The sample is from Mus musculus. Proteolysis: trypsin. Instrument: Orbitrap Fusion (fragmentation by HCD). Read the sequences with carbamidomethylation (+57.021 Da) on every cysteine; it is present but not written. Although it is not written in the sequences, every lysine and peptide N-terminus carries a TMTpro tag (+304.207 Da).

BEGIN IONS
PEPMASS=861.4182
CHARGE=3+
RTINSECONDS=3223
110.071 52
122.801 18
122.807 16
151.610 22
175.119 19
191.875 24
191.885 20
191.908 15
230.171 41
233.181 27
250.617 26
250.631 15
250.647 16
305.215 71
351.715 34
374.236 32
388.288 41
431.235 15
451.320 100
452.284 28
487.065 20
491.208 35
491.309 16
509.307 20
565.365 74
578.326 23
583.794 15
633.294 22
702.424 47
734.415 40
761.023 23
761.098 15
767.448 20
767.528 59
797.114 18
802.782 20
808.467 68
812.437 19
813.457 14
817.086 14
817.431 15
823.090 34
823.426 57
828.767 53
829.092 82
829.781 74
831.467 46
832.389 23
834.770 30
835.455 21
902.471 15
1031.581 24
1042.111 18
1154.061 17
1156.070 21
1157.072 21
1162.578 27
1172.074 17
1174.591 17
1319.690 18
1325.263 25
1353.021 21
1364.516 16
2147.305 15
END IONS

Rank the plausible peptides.
FGS[Phospho]GVTSNENSSTVEHNK
Confidence: 0.99

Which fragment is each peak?
451.32 y1 +K; 565.37 y2 +N; 702.42 y3 +H; 351.72 y3++; 831.47 y4 +E; 1031.58 y6 +TV; 1319.69 y9 +NSS; 452.28 b1 +F; 509.31 b2 +G; 832.39 b5 +S[Phospho]GV; 813.46 y4-H2O; 578.33 b3-H3PO4; 734.42 b5-H3PO4; 828.77 p-H3PO4+++; 110.07 imm H; 305.22 whole tag